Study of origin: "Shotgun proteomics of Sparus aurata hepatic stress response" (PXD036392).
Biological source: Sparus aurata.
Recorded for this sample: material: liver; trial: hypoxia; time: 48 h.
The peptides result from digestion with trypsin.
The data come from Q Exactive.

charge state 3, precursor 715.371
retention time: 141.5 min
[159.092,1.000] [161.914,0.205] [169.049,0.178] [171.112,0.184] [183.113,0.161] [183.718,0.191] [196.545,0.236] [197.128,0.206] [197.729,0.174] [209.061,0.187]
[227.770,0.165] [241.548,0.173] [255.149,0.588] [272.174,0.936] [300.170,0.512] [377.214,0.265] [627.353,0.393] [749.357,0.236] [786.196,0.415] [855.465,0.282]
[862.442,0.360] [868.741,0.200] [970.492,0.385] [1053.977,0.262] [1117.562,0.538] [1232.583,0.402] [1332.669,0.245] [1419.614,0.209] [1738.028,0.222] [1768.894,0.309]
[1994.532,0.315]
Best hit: WLLTVAEVDFDEVHLTTR
Assignment confidence: probable, 90%
Modified residues: none | Monoisotopic mass: 2143.0950 Da | Intensity explained: 48% | Cleavages seen: 7 of 17 | From protein: Glutathione S-transferase (LOC115596412, A0A671YM61) | Residues: 95-112 | Residues whose order the peaks leave open: W1-L2, L3-V8, E12-V13, H14-L15, T16-R18
Marked peaks:
[159.092,1.000] [imm(W)] [161.914,0.205] [?] [169.049,0.178] [?] [171.112,0.184] [internal VA] [183.113,0.161] [?] [183.718,0.191] [?] [196.545,0.236] [?] [197.128,0.206] [?] [197.729,0.174] [?] [209.061,0.187] [?]
[227.770,0.165] [?] [241.548,0.173] [?] [255.149,0.588] [?] [272.174,0.936] [a2] [300.170,0.512] [b2] [377.214,0.265] [y3] [627.353,0.393] [y5] [749.357,0.236] [?] [786.196,0.415] [?] [855.465,0.282] [y7]
[862.442,0.360] [?] [868.741,0.200] [?] [970.492,0.385] [y8] [1053.977,0.262] [?] [1117.562,0.538] [y9] [1232.583,0.402] [y10] [1332.669,0.245] [?] [1419.614,0.209] [?] [1738.028,0.222] [?] [1768.894,0.309] [?]
[1994.532,0.315] [?]